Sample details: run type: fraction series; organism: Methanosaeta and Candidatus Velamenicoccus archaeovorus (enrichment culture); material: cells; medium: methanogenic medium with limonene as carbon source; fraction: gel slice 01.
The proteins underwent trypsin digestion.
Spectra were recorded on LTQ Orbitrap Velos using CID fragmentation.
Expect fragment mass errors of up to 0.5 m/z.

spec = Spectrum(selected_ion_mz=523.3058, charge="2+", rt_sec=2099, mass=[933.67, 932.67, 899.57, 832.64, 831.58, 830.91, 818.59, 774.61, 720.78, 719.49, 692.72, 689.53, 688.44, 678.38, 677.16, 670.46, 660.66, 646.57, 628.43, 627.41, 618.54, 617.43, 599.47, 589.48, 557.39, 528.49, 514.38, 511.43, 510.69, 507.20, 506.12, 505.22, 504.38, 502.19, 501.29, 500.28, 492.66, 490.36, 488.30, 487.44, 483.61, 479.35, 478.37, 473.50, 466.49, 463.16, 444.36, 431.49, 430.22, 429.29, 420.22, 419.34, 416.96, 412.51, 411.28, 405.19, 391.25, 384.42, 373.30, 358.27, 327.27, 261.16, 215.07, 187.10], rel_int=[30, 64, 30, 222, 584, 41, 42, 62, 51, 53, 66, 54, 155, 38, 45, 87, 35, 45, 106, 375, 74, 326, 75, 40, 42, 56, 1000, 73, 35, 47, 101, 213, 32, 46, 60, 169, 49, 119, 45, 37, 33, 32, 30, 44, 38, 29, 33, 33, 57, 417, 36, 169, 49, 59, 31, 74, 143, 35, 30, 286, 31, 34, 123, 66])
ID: LTGFVVAPNK (confident)
Modifications: none
Formula: C49H80N12O13
Precursor error: +0.3 ppm
Share of listed intensity explained: 74%
Cleavages seen: 7 of 9
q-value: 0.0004
Neutral mass: 1044.597 Da
Labelled peaks: 261.16 = y2; 358.27 = y3; 429.29 = y4; 627.41 = y6; 831.58 = y8; 932.67 = y9; 215.07 = b2; 419.34 = b4; 617.43 = b6; 688.44 = b7; 899.57 = b9; 411.28 = y4-H2O; 511.43 = y5-NH3; 500.28 = b5-H2O; 599.47 = b6-H2O; 670.46 = b7-H2O; 187.10 = a2; 391.25 = a4; 490.36 = a5; 514.38 = p-H2O(2+); 420.22 = b4 M+1; 430.22 = y4 M+1; 501.29 = b5-H2O M+1; 618.54 = b6 M+1; 628.43 = y6 M+1; 689.53 = b7 M+1; 832.64 = y8 M+1; 933.67 = y9 M+1